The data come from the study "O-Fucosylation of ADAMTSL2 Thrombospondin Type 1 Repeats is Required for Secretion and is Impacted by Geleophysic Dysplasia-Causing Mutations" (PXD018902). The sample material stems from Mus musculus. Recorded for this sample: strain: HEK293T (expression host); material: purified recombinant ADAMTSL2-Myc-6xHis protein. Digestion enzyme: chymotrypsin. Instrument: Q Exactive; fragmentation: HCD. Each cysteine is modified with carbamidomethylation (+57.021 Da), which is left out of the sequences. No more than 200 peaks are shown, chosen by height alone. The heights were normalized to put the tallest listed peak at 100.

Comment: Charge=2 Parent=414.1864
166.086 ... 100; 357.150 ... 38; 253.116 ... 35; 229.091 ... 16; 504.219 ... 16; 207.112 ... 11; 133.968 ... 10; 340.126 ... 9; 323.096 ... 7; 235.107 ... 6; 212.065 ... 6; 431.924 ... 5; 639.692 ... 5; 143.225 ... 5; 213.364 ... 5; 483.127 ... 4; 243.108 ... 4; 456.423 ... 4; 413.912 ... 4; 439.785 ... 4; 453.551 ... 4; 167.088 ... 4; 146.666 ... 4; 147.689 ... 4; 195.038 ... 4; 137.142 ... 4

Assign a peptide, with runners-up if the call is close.
NNQFASF
Certainty: high, 99%

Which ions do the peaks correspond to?
166.09 = y1 | 357.15 = b3 | 253.12 = y2 | 229.09 = b2 | 504.22 = b4 | 340.13 = b3-NH3 | 235.11 = y2-H2O | 212.07 = b2-NH3 | 243.11 = int. NQ | 167.09 = y1 iso1

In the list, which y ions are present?
y1 and y2.

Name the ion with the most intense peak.
m/z 166.086 represents y1, namely the last residue (F), charge 1+.

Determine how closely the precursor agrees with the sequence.
theoretical_mz=414.1878; error=-3.3 ppm.